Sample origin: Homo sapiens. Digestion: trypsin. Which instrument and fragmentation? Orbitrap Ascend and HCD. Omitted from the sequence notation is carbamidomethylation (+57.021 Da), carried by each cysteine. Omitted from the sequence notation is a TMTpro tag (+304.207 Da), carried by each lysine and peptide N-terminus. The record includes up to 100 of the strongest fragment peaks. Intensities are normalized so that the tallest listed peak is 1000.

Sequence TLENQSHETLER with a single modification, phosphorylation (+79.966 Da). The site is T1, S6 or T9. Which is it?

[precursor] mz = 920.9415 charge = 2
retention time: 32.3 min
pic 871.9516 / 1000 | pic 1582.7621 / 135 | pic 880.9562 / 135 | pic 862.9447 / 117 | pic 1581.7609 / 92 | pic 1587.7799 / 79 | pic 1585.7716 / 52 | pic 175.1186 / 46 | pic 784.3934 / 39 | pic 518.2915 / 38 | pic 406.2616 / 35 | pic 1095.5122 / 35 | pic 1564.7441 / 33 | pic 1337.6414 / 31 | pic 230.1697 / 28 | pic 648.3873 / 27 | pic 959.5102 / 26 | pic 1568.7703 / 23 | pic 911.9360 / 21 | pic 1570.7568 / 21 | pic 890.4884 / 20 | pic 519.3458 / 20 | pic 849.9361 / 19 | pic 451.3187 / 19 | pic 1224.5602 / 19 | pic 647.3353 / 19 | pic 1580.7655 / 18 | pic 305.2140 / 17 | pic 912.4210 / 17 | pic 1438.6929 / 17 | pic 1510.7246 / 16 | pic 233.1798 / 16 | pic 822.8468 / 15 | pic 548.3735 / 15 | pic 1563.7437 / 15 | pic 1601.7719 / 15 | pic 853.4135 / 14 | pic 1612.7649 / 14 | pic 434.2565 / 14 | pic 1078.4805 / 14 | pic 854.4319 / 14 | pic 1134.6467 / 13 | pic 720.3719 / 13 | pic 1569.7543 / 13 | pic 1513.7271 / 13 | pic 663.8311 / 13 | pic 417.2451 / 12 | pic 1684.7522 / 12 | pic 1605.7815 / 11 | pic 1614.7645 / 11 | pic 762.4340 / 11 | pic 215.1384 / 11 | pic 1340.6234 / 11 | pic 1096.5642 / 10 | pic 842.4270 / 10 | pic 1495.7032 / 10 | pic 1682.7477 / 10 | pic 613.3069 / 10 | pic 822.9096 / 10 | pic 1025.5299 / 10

The signal assigned to y4 at 518.2915, y5 at 647.3353 and y6 at 784.3934 is compatible with S6 and not with T9. b1 at 406.2616, b3 at 648.3873 and b5 at 890.4884: consistent with S6, not with T1. The site is S6, and the peptide is written TLENQS[+79.9663]HETLER.

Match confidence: confident
Peak assignments: 175.1186 y1 | 417.2451 y3 | 518.2915 y4 | 647.3353 y5 | 784.3934 y6 | 406.2616 b1 | 519.3458 b2 | 648.3873 b3 | 762.4340 b4 | 890.4884 b5 | 853.4135 y7-H3PO4 | 1095.5122 y9-H3PO4 | 1224.5602 y10-H3PO4 | 1337.6414 y11-H3PO4 | 959.5102 b6-H3PO4 | 1096.5642 b7-H3PO4 | 613.3069 b8-H3PO4++ | 663.8311 b9-H3PO4++ | 720.3719 b10-H3PO4++ | 871.9516 precursor-H3PO4++ | 911.9360 precursor-H2O++ | 912.4210 precursor-NH3++ | 215.1384 TL internal | 305.2140 intact tag